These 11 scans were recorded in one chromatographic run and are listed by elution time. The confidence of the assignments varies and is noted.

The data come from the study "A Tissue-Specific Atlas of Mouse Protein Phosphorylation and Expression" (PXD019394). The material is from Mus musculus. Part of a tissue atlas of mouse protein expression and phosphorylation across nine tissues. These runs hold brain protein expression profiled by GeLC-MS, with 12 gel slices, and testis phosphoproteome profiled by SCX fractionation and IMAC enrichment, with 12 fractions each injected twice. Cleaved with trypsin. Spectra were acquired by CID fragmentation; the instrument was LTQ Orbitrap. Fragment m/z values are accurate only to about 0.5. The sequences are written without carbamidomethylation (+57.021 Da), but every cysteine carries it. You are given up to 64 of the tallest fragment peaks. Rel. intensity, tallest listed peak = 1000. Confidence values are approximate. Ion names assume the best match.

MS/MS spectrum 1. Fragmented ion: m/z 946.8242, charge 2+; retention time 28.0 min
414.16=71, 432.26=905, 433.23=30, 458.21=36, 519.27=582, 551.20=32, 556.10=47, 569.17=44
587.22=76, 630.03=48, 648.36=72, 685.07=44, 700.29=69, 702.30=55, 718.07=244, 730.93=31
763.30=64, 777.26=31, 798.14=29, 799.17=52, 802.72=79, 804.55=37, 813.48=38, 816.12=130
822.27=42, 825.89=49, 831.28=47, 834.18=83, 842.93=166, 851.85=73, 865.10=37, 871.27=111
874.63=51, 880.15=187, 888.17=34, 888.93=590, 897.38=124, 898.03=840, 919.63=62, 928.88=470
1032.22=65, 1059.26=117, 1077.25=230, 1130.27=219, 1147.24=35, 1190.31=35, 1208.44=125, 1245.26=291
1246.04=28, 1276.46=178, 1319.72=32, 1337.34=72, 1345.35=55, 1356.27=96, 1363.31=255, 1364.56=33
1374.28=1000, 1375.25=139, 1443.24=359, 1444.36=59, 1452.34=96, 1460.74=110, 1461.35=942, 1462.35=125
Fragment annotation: 432.26 [y5], 519.27 [y6 +S], 763.30 [y8 +DE], 834.18 [y9 +A], 1077.25 [y11 +KD], 1208.44 [y12 +M], 1337.34 [y13 +E], 1452.34 [y14 +D], 556.10 [b5], 685.07 [b6 +E], 816.12 [b7 +M], 1059.26 [b9 +KD], 1130.27 [b10 +A], 1245.26 [b11 +D], 1374.28 [b12 +E], 1461.35 [b13 +S], 880.15 [b17++], 414.16 [y5-H2O], 1190.31 [y12-H2O], 825.89 [y16-H3PO4++], 458.21 [b5-H3PO4], 587.22 [b6-H3PO4], 718.07 [b7-H3PO4], 798.14 [b7-H2O], 1032.22 [b10-H3PO4], 1147.24 [b11-H3PO4], 1276.46 [b12-H3PO4], 1356.27 [b12-H2O], 1363.31 [b13-H3PO4], 1443.24 [b13-H2O], 802.72 [b16-H3PO4++], 831.28 [b17-H3PO4++], 898.03 [prec-H3PO4++], 433.23 [y5 isotope], 1375.25 [b12 isotope], 1462.35 [b13 isotope]
Possible sequences:
1. SGS[Phospho]EDEMKDADESPGSGD	98%
PTMs: phosphorylation on S3; Theoretical neutral mass: 1891.6303 Da; Organism: Mus musculus; Neutral mass: 1891.634 Da; Cleavage: one end was not made by the enzyme

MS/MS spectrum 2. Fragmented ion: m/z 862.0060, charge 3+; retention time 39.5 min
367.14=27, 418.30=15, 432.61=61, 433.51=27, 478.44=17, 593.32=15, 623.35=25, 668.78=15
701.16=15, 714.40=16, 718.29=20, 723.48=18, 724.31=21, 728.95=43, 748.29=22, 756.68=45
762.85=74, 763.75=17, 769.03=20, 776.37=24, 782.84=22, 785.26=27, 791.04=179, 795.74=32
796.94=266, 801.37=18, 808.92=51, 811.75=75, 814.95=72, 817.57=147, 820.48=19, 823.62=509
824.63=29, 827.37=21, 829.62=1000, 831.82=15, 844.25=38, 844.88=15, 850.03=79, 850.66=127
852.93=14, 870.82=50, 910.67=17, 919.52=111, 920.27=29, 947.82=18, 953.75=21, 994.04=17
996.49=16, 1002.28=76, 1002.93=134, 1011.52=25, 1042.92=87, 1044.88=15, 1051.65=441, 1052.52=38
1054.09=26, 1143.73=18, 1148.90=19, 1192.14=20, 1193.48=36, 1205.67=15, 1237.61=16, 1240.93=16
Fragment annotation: 623.35 [y10++], 919.52 [y15++], 1002.93 [y16++ +S[Phospho]], 1051.65 [y17++ +P], 844.25 [b7], 1054.09 [b18++], 1042.92 [y17-NH3++ or y17-H2O++], 829.62 [prec-H3PO4+++]
Possible sequences:
1. LSTT[Phospho]PS[Phospho]PTNS[Phospho]LHEDGVDDFRR	40%
2. LS[Phospho]TTPS[Phospho]PTNS[Phospho]LHEDGVDDFRR	30%
3. LST[Phospho]TPS[Phospho]PTNS[Phospho]LHEDGVDDFRR	20%
Localization is not certain.
Organism: Mus musculus; Neutral mass: 2582.996 Da

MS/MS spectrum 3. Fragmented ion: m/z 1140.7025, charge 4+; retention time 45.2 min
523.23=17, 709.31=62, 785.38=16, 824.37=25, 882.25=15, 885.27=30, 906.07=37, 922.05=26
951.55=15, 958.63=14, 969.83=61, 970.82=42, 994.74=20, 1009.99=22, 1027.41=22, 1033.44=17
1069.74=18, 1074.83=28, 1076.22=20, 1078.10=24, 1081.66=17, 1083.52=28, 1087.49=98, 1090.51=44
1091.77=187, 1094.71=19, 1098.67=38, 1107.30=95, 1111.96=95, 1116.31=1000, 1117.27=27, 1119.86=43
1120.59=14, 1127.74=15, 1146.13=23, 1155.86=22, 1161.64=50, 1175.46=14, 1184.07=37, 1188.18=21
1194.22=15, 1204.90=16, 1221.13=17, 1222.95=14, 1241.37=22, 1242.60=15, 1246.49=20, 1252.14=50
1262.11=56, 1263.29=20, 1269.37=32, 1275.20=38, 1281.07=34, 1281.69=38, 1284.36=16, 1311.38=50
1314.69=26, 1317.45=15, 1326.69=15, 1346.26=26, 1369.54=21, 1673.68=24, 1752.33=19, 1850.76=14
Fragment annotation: 709.31 [y5], 824.37 [y6 +D], 1241.37 [y10], 906.07 [y16++], 1184.07 [y21++], 1161.64 [b20++], 1111.96 [b20-H3PO4++], 1155.86 [b21-H3PO4++], 1262.11 [b23-H3PO4++], 1116.31 [prec-H3PO4++++]
Possible sequences:
1. APVGTDDEDS[Phospho]GS[Phospho]ATWEEREESPDKPGSPCASCGLDGQWYR with an M+1 precursor	15%
2. APVGTDDEDS[Phospho]GSATWEEREES[Phospho]PDKPGSPCASCGLDGQWYR with an M+1 precursor	10%
3. APVGTDDEDS[Phospho]GSAT[Phospho]WEEREESPDKPGSPCASCGLDGQWYR with an M+1 precursor	10%
4. APVGT[Phospho]DDEDS[Phospho]GSATWEEREESPDKPGSPCASCGLDGQWYR with an M+1 precursor	10%
Localization is not certain.
Neutral mass: 4558.781 Da (M+1 peak)

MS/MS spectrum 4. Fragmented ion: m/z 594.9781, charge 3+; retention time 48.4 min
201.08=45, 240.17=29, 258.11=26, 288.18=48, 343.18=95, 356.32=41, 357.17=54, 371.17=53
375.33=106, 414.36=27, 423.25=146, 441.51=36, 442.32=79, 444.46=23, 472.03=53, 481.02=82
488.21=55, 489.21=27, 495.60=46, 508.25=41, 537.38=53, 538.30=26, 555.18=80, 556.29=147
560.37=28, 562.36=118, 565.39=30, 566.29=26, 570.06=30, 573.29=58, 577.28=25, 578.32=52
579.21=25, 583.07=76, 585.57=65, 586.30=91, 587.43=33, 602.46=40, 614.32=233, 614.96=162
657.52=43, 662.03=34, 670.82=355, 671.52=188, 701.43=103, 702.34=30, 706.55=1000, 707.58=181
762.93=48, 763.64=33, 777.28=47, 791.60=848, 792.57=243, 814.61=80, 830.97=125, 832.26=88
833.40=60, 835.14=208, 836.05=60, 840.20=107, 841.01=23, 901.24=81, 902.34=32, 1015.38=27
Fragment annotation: 1015.38 [y8], 614.32 [y10++ +PD], 670.82 [y11++ +L], 706.55 [y12++ +A], 762.93 [y13++ +L], 791.60 [y14++ +G], 835.14 [y15++ +S], 258.11 [b3 +LSG], 371.17 [b4 +L], 442.32 [b5 +A], 555.18 [b6 +L], 577.28 [y5-H2O], 565.39 [y10-H3PO4++], 657.52 [y12-H3PO4++], 240.17 [b3-H2O], 537.38 [b6-H2O], 375.33 [b8-H2O++], 343.18 [a4], 562.36 [prec-H3PO4+++], 538.30 [b6-H2O isotope]
Possible sequences:
1. LSGLALPDYTRLS[Phospho]PAK with an M+1 precursor	60%
2. LSGLALPDY[Phospho]TRLSPAK with an M+1 precursor	40%
Localization is not certain.
Neutral mass: 1781.912 Da (M+1 peak)

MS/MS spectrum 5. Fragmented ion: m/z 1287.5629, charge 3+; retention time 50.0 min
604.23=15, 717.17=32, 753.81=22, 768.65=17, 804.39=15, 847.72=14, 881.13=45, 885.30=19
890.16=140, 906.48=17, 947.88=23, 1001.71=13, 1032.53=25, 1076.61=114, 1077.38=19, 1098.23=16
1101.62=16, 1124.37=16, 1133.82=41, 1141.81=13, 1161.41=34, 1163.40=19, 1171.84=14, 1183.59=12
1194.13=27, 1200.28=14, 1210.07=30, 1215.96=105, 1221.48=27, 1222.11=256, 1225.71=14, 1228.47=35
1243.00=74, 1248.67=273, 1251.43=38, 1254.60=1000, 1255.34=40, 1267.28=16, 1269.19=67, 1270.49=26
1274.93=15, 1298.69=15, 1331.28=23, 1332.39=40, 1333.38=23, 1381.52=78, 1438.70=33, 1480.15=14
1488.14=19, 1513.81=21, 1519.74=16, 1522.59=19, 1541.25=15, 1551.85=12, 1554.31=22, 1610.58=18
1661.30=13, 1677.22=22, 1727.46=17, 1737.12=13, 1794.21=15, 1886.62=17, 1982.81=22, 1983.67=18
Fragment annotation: 1248.67 [y11], 890.16 [y16++], 947.88 [y17++ +D], 1032.53 [y19++ +GL], 1133.82 [y21++ +DS], 1381.52 [y25++], 1438.70 [y26++ +D], 1332.39 [y25-H3PO4++], 1982.81 [b18-H3PO4], 1254.60 [prec-H3PO4+++], 1983.67 [b18-H3PO4 isotope]
Possible sequences:
1. TCEGRLS[Phospho]VDS[Phospho]QEADSGLDSGTERFPSISESLVNR with an M+2 precursor	45%
2. TCEGRLS[Phospho]VDSQEADS[Phospho]GLDSGTERFPSISESLVNR with an M+2 precursor	30%
3. T[Phospho]CEGRLSVDS[Phospho]QEADSGLDSGTERFPSISESLVNR with an M+2 precursor	10%
4. T[Phospho]CEGRLSVDSQEADS[Phospho]GLDSGTERFPSISESLVNR with an M+2 precursor	5%
Localization is not certain.
Organism: Mus musculus; Neutral mass: 3859.667 Da (M+2 peak)

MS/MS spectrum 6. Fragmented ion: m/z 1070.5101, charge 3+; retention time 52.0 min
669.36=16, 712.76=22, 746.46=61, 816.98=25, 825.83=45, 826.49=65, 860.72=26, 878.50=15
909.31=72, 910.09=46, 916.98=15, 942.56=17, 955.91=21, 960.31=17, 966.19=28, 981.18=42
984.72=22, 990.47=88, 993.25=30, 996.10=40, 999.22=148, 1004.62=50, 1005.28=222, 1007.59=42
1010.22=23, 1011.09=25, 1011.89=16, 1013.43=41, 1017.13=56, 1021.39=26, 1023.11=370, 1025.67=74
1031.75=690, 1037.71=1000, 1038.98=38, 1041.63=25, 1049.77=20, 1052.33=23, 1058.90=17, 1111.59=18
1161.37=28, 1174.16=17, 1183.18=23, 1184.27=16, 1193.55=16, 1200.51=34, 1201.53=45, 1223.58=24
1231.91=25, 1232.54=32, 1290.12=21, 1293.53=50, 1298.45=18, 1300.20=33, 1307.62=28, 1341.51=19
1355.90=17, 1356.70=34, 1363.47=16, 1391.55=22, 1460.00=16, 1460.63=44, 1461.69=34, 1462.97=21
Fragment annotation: 746.46 [y7], 990.47 [y9 +ED], 1200.51 [y11 +PI], 1391.55 [b12], 1005.28 [b17++], 1460.63 [b13-H3PO4], 955.91 [b17-H3PO4++], 1183.18 [b21-H3PO4++], 1037.71 [prec-H3PO4+++], 1461.69 [b13-H3PO4 isotope]
Possible sequences:
1. VALDVLNERTS[Phospho]LS[Phospho]PESHPIEDGITLSQK with an M+1 precursor	75%
2. VALDVLNERT[Phospho]SLS[Phospho]PESHPIEDGITLSQK with an M+1 precursor	20%
Localization is not certain.
Organism: Mus musculus; Neutral mass: 3208.508 Da (M+1 peak)

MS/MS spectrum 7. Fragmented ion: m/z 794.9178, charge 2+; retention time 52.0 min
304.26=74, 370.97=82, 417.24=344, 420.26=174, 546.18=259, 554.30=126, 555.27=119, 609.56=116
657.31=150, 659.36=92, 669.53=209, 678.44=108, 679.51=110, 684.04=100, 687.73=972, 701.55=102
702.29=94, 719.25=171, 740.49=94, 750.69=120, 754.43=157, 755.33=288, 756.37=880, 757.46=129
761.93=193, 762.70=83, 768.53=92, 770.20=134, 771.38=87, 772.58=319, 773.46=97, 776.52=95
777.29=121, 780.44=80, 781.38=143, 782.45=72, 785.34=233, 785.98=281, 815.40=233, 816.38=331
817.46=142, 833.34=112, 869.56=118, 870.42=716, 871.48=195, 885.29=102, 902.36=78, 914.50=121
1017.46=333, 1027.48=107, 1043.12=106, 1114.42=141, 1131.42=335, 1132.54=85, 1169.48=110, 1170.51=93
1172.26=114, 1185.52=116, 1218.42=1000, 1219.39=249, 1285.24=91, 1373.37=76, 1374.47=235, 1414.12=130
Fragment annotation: 304.26 [y2 +ER], 417.24 [y3 +I], 546.18 [y4 +Q[Deamidated]], 756.37 [y6 +PL], 870.42 [y7 +N], 1017.46 [y8 +F], 1131.42 [y9 +N], 1218.42 [y10 +S], 1374.47 [y12 +GV], 687.73 [y12++], 719.25 [b7], 833.34 [b8 +N], 1114.42 [y9-NH3], 702.29 [b7-NH3], 815.40 [b8-H2O], 902.36 [a9], 659.36 [y5 or y11++], 785.98 [prec-H2O++], 757.46 [y6 isotope], 871.48 [y7 isotope], 1132.54 [y9 isotope], 1219.39 [y10 isotope]
Possible sequences:
1. TIGVSNFNPLQ[Deamidated]IER	98%
PTMs: deamidation on Q11; Theoretical neutral mass: 1587.8257 Da; Organism: Mus musculus; Neutral mass: 1587.821 Da

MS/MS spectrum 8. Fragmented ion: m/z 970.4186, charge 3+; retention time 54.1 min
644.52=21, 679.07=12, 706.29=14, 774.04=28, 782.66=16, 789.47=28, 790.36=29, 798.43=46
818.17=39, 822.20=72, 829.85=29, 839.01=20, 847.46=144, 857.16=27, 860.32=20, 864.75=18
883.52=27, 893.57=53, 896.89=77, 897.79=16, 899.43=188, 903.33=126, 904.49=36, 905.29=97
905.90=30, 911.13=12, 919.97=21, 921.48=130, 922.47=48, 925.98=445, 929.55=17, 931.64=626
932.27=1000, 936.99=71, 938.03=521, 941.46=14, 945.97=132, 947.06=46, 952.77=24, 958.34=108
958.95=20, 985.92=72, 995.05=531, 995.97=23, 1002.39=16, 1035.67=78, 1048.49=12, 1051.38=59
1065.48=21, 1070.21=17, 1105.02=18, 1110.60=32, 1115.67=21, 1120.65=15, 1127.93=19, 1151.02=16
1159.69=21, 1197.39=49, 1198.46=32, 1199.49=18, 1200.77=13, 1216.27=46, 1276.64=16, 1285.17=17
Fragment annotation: 822.20 [y6], 847.46 [y13++], 995.05 [y16++ +PPT], 1051.38 [y17++ +L], 921.48 [b8], 903.33 [b8-H2O], 945.97 [y16-H3PO4++ or y15++], 938.03 [prec-H3PO4+++], 904.49 [b8-H2O isotope]
Possible sequences:
1. ELVHLSELPPTPLHIS[Phospho]EDS[Phospho]SS[Phospho]PER	25%
2. ELVHLSELPPTPLHIS[Phospho]EDSS[Phospho]S[Phospho]PER	20%
3. ELVHLSELPPT[Phospho]PLHISEDS[Phospho]SS[Phospho]PER	15%
4. ELVHLSELPPT[Phospho]PLHISEDSS[Phospho]S[Phospho]PER	10%
Localization is not certain.
Neutral mass: 2908.234 Da

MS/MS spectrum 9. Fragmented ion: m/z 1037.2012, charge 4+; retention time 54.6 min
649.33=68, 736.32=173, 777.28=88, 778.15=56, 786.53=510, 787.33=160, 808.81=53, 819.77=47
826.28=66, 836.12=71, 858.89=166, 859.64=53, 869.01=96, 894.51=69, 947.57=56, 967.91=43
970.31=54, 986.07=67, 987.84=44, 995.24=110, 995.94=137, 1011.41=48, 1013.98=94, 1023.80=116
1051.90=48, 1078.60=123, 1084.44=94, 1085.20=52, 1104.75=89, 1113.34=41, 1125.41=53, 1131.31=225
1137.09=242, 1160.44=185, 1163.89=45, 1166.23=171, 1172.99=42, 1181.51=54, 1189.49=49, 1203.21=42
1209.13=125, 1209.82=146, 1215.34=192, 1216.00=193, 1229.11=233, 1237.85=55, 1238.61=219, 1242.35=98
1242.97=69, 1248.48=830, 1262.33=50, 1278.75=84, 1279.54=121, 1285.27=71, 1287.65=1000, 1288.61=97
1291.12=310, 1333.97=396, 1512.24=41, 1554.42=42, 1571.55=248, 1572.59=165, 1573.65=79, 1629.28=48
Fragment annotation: 649.33 [y5], 736.32 [y6 +S], 894.51 [y8 +SA], 1571.55 [y14], 786.53 [y14++], 836.12 [y15++ +V], 1078.60 [y20++], 1285.27 [y24++], 869.01 [b15++], 1181.51 [b22++], 1287.65 [b24++ +IV], 858.89 [b24+++], 1166.23 [b33+++], 1215.34 [b34+++ +F], 1248.48 [b35+++ +V], 1291.12 [b36+++ +Q], 1333.97 [b37+++ +Q], 1189.49 [b23-H3PO4++], 1229.11 [b23-H2O++], 1278.75 [b24-H2O++], 1104.75 [b32-H3PO4+++], 995.24 [b18++ or b10-NH3], 1572.59 [y14 isotope]
Possible sequences:
1. SRDS[Phospho]PTGSSGS[Phospho]FHLCPGVTPSSIVPGESCFSASFVQQK with an M+1 precursor	15%
2. SRDS[Phospho]PTGSS[Phospho]GSFHLCPGVTPSSIVPGESCFSASFVQQK with an M+1 precursor	15%
3. SRDS[Phospho]PTGS[Phospho]SGSFHLCPGVTPSSIVPGESCFSASFVQQK with an M+1 precursor	15%
4. S[Phospho]RDS[Phospho]PTGSSGSFHLCPGVTPSSIVPGESCFSASFVQQK with an M+1 precursor	10%
Localization is not certain.
Neutral mass: 4144.776 Da (M+1 peak)

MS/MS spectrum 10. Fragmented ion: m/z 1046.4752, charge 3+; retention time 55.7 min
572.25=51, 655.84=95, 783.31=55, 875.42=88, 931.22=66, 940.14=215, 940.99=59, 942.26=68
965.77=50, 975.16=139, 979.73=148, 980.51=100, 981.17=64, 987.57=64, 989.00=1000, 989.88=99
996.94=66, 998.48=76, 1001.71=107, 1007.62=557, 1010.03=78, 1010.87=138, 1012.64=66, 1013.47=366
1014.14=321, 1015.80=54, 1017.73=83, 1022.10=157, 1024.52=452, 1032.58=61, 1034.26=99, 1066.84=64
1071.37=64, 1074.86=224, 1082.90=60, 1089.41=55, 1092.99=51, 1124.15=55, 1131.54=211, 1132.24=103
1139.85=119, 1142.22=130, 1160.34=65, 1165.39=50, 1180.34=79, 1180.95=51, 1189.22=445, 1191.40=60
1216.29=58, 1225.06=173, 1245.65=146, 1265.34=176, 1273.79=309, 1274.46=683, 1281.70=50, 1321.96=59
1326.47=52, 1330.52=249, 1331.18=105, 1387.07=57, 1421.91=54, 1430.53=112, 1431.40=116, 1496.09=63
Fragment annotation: 942.26 [y7], 655.84 [y10++ +PRD], 989.00 [y16++], 1024.52 [y17++ +A], 1074.86 [y18++ +T], 1131.54 [y19++ +L], 1189.22 [y20++ +D], 1245.65 [y21++ +I], 1274.46 [y22++ +G], 1330.52 [y23++ +L], 1387.07 [y24++ +L], 1430.53 [y25++ +S], 875.42 [b8], 1225.06 [y22-H3PO4++], 1281.70 [y23-H3PO4++], 572.25 [b5-H2O], 940.14 [y16-H3PO4++ or y15++], 1013.47 [prec-H3PO4+++]
Possible sequences:
1. LYSLLGIDLTAPSNNSS[Phospho]PRDS[Phospho]PCKENK with an M+1 precursor	55%
2. LYSLLGIDLTAPS[Phospho]NNSSPRDS[Phospho]PCKENK with an M+1 precursor	25%
3. LYSLLGIDLTAPSNNS[Phospho]SPRDS[Phospho]PCKENK with an M+1 precursor	10%
Localization is not certain.
Organism: Mus musculus; Neutral mass: 3136.404 Da (M+1 peak)

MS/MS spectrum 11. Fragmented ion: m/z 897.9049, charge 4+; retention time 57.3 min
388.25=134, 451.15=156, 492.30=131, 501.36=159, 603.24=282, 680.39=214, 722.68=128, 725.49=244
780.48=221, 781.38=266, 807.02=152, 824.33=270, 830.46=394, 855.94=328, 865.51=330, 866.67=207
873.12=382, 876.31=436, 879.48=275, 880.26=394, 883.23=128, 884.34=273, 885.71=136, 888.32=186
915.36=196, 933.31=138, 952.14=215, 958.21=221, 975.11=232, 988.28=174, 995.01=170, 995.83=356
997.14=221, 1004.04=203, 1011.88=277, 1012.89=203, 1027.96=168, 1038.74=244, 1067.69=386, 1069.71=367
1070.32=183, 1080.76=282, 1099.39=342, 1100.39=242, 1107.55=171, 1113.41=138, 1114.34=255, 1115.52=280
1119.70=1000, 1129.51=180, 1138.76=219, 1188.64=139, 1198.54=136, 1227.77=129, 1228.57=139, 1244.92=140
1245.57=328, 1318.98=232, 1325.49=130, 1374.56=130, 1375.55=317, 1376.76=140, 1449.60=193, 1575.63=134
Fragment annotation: 388.25 [y4], 603.24 [y6 +QS], 876.31 [y8 +CL], 1449.60 [y13], 725.49 [y13++], 807.02 [y14++ +Y], 1244.92 [y21++], 1318.98 [y22++ +F], 1099.39 [b10], 988.28 [b17++], 1070.32 [b18++ +Y], 1198.54 [b20++ +PC], 501.36 [b10-H3PO4++], 1325.49 [b12-H2O], 680.39 [b13-H3PO4++], 873.12 [prec-H3PO4++++], 1100.39 [b10 isotope]
Possible sequences:
1. HLSS[Phospho]PPGPVFPFNFQNEYPCSTQCLQSGVGR with an M+1 precursor	70%
2. HLS[Phospho]SPPGPVFPFNFQNEYPCSTQCLQSGVGR with an M+1 precursor	20%
Localization is not certain.
Organism: Mus musculus; Neutral mass: 3587.590 Da (M+1 peak)